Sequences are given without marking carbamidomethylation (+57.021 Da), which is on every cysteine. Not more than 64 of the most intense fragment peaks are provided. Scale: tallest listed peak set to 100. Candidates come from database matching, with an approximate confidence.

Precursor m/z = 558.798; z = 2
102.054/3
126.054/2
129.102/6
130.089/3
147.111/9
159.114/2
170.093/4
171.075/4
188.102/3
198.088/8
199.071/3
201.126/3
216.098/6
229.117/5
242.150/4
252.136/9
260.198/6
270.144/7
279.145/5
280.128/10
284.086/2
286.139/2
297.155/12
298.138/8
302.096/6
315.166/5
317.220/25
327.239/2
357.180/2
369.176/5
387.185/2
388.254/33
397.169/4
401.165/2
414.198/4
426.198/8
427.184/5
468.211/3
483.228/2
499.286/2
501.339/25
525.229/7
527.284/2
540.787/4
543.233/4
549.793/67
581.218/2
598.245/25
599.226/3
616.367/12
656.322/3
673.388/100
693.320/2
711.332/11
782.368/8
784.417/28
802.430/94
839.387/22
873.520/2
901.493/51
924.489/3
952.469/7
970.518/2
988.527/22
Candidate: QSVEGDIAGLK
Estimated probability: 0.99
Modified residues: none
Molecular formula: C47H81N13O18
Calculated monoisotopic mass: 1115.5823 Da
Matched intensity: 86%
Cleavages seen: 10 of 10
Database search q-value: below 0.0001
Precursor neutral mass: 1115.581 Da
Residues whose order the peaks leave open: none
What each peak is:
147.111 → y(1)
260.198 → y(2)
317.220 → y(3)
388.254 → y(4)
501.339 → y(5)
616.367 → y(6)
673.388 → y(7)
802.430 → y(8)
901.493 → y(9)
988.527 → y(10)
216.098 → b(2)
315.166 → b(3)
129.102 → y(1)-H2O
130.089 → y(1)-NH3
784.417 → y(8)-H2O
970.518 → y(10)-H2O
198.088 → b(2)-H2O
199.071 → b(2)-NH3
297.155 → b(3)-H2O
298.138 → b(3)-NH3
426.198 → b(4)-H2O
427.184 → b(4)-NH3
598.245 → b(6)-H2O
599.226 → b(6)-NH3
711.332 → b(7)-H2O
782.368 → b(8)-H2O
839.387 → b(9)-H2O
952.469 → b(10)-H2O
188.102 → a(2)
549.793 → precursor-H2O^2+
229.117 → VE internal
242.150 → IAG internal
284.086 → EGD-H2O internal
286.139 → VEG internal
302.096 → EGD internal
401.165 → VEGD internal
102.054 → Imm-E

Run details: Biological source: Cyprinus carpio. The sample: material: skin mucus; treatment: Ichthyophthirius multifiliis exposure by cohabitation; time: 1 day post-exposure; group: exposed 1 day. Enzyme used for proteolysis: trypsin. Acquisition was done on TripleTOF 5600.